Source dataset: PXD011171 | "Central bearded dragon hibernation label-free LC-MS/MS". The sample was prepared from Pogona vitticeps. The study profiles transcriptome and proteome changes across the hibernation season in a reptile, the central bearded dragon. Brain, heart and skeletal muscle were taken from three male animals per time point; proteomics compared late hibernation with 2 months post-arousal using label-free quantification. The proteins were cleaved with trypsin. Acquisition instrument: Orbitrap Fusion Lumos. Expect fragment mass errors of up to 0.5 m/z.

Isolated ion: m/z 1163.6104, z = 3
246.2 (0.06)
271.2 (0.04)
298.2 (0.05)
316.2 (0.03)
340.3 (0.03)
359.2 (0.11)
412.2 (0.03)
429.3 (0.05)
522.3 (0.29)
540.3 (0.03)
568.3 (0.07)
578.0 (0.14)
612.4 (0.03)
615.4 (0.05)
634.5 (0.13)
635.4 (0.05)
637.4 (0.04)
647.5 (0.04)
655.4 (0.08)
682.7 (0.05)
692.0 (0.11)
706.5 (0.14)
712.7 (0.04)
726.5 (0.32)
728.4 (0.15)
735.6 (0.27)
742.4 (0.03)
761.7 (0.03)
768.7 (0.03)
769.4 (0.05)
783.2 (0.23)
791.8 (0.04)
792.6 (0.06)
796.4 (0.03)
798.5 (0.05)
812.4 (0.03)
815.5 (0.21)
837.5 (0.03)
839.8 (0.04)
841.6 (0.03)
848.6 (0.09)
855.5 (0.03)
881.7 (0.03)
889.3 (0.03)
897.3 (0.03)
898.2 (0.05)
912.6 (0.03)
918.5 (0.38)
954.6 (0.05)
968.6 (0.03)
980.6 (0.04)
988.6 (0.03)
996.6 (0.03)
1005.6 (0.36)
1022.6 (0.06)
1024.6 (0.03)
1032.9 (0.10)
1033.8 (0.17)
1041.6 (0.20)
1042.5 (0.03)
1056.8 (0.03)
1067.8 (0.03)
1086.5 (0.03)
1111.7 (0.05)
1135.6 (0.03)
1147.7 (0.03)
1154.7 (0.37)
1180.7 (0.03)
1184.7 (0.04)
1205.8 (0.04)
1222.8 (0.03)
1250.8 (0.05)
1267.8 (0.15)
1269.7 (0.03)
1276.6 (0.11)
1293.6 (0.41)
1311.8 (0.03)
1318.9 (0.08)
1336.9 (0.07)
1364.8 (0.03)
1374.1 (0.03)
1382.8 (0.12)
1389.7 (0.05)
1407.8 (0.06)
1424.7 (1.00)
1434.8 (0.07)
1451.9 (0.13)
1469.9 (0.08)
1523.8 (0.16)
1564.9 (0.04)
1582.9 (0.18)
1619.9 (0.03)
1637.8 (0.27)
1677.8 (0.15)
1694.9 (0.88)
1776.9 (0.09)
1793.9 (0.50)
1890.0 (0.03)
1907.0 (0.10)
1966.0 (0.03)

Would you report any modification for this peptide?
Yes. To be listed: carbamidomethylation on C24.

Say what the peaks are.
  246.2 y2
  522.3 y4
  706.5 y6
  918.5 y8
  1005.6 y9
  1293.6 y11
  1424.7 y12
  1523.8 y13
  1637.8 y14
  1694.9 y15
  1793.9 y16
  1907.0 y17
  1111.7 y20^2+
  615.4 b7
  728.4 b8
  815.5 b9
  912.6 b10
  1041.6 b11
  1154.7 b12
  578.0 b12^2+
  1267.8 b13
  634.5 b13^2+
  1382.8 b14
  692.0 b14^2+
  1469.9 b15
  735.6 b15^2+
  1582.9 b16
  848.6 b17^2+
  898.2 b18^2+
  1966.0 b20
  1032.9 b21^2+
  988.6 y9-NH3
  1276.6 y11-NH3
  1677.8 y15-NH3
  1890.0 y17-NH3
  412.2 b5-H2O
  798.5 b9-NH3
  1250.8 b13-NH3
  1364.8 b14-H2O
  1451.9 b15-H2O
  726.5 b15-H2O^2+
  1564.9 b16-H2O
  783.2 b16-H2O^2+
  359.2 y3 or b4
  1776.9 y16-NH3 or b18-H2O
  1042.5 b11 iso1

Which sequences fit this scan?
SALSAGKISPEIIDSLIVGNVMQC(+57.02)SPDAIYLAR (99%)

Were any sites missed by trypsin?
The number of missed sites is 1: after K7.

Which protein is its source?
3-ketoacyl-CoA thiolase, mitochondrial (ACAA2, A0A6J0VCB2), residues 39 to 71.

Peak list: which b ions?
b7, b8, b9, b10, b11, b12, b13, b14, b15, b16, b17, b18, b20 and b21.